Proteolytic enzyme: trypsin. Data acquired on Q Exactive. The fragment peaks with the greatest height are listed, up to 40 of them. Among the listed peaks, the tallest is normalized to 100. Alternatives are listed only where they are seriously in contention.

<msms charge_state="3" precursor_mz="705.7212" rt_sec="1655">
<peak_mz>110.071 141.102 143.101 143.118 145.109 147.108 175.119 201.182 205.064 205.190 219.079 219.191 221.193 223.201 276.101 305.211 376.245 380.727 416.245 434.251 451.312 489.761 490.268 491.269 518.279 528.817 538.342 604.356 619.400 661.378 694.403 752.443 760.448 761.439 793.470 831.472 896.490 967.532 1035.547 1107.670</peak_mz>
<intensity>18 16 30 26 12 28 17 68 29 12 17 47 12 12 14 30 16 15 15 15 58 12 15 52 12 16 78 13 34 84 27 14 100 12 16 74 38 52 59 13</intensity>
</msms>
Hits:
* (itraq8)-ADIGVAM(ox)GIAGSDVSK(itraq8)	0.99
PTMs: an iTRAQ 8-plex tag on the N-terminus, oxidation on M7 and an iTRAQ 8-plex tag on K16
Chemical formula: C76[13C]14H155N23[15N]2O30S
Theoretical neutral mass: 2114.1503 Da
Precursor mass error: -4.0 ppm
Observed mass: 2114.142 Da
Fragment annotation: [(205.064, "int M(ox)G"), (219.079, "int AM(ox)"), (276.101, "int AM(ox)G"), (305.211, "whole tag"), (376.245, "b(1)"), (451.312, "y(1)"), (491.269, "b(2)"), (538.342, "y(2)"), (604.356, "b(3)"), (619.400, "y(3)-18"), (661.378, "b(4)"), (752.443, "y(4)"), (760.448, "b(5)"), (831.472, "b(6)"), (896.490, "y(6)"), (967.532, "y(7)"), (1035.547, "b(8)")]